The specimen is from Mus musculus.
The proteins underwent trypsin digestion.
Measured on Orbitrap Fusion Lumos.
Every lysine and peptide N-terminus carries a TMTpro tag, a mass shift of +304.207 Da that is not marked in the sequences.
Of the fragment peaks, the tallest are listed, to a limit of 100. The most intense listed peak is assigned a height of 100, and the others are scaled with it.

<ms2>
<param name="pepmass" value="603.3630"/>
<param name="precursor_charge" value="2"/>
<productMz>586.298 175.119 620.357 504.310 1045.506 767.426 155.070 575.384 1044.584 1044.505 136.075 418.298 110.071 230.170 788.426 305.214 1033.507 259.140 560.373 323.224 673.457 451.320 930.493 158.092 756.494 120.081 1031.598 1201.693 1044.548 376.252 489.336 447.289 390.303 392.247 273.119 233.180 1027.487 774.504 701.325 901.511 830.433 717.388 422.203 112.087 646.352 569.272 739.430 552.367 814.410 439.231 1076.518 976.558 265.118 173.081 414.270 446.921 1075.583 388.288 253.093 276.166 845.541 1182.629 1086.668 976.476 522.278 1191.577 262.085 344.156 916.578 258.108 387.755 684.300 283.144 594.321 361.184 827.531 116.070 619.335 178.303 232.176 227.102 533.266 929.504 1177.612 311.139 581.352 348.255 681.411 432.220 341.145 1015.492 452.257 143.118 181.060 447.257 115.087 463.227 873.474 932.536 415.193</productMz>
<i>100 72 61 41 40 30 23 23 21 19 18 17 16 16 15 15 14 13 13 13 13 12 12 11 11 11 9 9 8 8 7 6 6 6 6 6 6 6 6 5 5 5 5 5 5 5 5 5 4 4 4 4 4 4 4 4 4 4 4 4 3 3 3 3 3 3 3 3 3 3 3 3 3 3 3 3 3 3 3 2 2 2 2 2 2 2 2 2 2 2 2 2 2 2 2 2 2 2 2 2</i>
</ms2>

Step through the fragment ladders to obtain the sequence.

Given a precursor m/z of 603.3630 and a charge of 2+, the neutral mass equals 1204.711 Da.

The y series is read from the C-terminus and starts from water plus a proton (19.018):
y1 175.119: +156.101 = R
y(n) 361.184: +186.065 = a gap, perhaps W, or A + D, or E + G
y(n) 432.220: +71.036 = A
y(n) 533.266: +101.046 = T
y(n) 646.352: +113.086 = L/I
y(n) 717.388: +71.036 = A
y(n) 788.426: +71.038 = A
From the last y ion to the whole peptide (MH+): 417.29 = L/I with the terminal +304.21

b ions: N-terminus first, starting mass one proton (1.007):
b1 418.298: +417.291 = L/I with the terminal +304.21
b2 489.336: +71.038 = A
b3 560.373: +71.037 = A
b4 673.457: +113.084 = L/I
b5 774.504: +101.047 = T
b6 845.541: +71.037 = A
b7 916.578: +71.037 = A
b8 1031.598: +115.020 = D
Step from the last b ion to MH+ less water: 156.11 = R

Peptide: LAALTAADR | calculated mass: 1204.710 Da. The mass differences alone cannot distinguish L from I.

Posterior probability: 99%
Peak assignments:
112.087	R-NH3 immonium
158.092	y1-NH3
175.119	y1
258.108	internal AAD
273.119	y2-NH3
305.214	tag ion
344.156	y3-NH3
361.184	y3
390.303	a1
415.193	y4-NH3
418.298	b1
432.220	y4
489.336	b2
533.266	y5
560.373	b3
646.352	y6
673.457	b4
717.388	y7
756.494	b5-H2O
774.504	b5
788.426	y8
827.531	b6-H2O
845.541	b6
916.578	b7
1031.598	b8